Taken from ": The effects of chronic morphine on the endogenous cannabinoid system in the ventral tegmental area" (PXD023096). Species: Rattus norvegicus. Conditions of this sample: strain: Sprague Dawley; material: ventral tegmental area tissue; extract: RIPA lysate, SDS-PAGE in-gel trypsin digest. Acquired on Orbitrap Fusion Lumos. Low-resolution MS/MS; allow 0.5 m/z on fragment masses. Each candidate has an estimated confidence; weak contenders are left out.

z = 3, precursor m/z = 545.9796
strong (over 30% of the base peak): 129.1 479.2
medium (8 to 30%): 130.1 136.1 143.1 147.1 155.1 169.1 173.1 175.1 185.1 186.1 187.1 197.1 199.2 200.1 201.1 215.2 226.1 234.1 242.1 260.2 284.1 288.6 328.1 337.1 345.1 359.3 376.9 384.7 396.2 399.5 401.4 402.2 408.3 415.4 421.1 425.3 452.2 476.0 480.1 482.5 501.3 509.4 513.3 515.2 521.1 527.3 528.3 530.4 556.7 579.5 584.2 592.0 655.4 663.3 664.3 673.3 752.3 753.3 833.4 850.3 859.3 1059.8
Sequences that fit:
- KGPPVPPLPKVT[Phospho]PTK (prob. 99%)
Elemental formula: C74H127N18O21P
Mass error: +0.5 ppm
From protein: Amphiphysin (Amph, O08838)
Residues: 299-313
Taxon: Rattus norvegicus
Measured neutral mass: 1634.917 Da
Peak identities: y1-H2O = 129.1 | b5 = 479.2 | b6²⁺ = 288.6 | b7 = 673.3 | y7-H3PO4 = 752.3 | y1 = 147.1 | y6-H3PO4 or b7-H2O = 655.4 | y7 = 850.3 | y5-H3PO4 = 527.3 | y3²⁺ = 173.1 | b5 13C = 480.1 | y8²⁺ = 482.5 | y3 = 345.1 | precursor-H3PO4³⁺ = 513.3 | b7²⁺ = 337.1